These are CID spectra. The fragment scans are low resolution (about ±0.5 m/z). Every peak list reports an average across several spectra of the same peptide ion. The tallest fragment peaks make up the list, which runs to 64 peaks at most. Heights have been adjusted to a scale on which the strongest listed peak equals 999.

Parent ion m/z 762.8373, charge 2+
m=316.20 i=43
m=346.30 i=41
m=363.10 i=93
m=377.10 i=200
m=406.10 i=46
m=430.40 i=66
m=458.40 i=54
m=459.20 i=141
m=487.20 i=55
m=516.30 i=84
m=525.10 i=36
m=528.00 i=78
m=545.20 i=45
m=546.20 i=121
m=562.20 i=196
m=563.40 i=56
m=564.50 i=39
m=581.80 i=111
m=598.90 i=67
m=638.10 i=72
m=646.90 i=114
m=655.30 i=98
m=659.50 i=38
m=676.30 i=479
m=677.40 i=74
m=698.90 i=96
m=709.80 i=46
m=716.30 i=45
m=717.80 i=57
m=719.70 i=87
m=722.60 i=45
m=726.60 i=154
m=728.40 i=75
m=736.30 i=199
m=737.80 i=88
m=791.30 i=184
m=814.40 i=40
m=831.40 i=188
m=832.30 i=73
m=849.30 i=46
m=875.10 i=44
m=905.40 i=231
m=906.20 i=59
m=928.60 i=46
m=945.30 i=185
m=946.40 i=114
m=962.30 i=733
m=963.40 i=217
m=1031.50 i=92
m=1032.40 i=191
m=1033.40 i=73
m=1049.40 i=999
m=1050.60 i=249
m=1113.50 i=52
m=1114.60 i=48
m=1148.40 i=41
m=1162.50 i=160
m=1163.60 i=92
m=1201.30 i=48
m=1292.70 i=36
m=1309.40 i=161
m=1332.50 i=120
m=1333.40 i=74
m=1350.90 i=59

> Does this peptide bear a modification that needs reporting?
No modification to report.

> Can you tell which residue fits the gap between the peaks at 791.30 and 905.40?
Gap 114.10: asparagine (N), residue mass 114.04.

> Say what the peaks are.
- y(3) +SDR, 377.10
- y(5) +GQ, 562.20
- y(6) +N, 676.30
- y(7) +D, 791.30
- y(8) +N, 905.40
- y(9) +G, 962.30
- y(10) +S, 1049.40
- y(10) 2+, 525.10
- y(11) +L, 1162.50
- y(11) 2+, 581.80
- y(12) 2+ +F, 655.30
- y(13) 2+ +S, 698.90
- b(3) +QSF, 363.10
- b(8), 849.30
- b(9) +N, 963.40
- b(11) +GQ, 1148.40
- y(4)-H2O, 487.20
- y(10)-NH3, 1032.40
- y(10)-H2O 2+, 516.30
- b(4)-NH3, 459.20
- b(5)-NH3, 546.20
- b(7)-H2O, 716.30
- b(8)-H2O, 831.40
- b(13)-H2O, 1332.50
- y(9)-NH3 or b(9)-H2O, 945.30
- y(6) M+1, 677.40
- y(10)-NH3 M+1, 1033.40
- y(10) M+1, 1050.60
- y(11) M+1, 1163.60
- b(13)-H2O M+1, 1333.40

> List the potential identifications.
#1 QSFLSGNDNGQSDR 99%

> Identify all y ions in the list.
y3, y5, y6, y7, y8, y9, y10, y11, y12 and y13.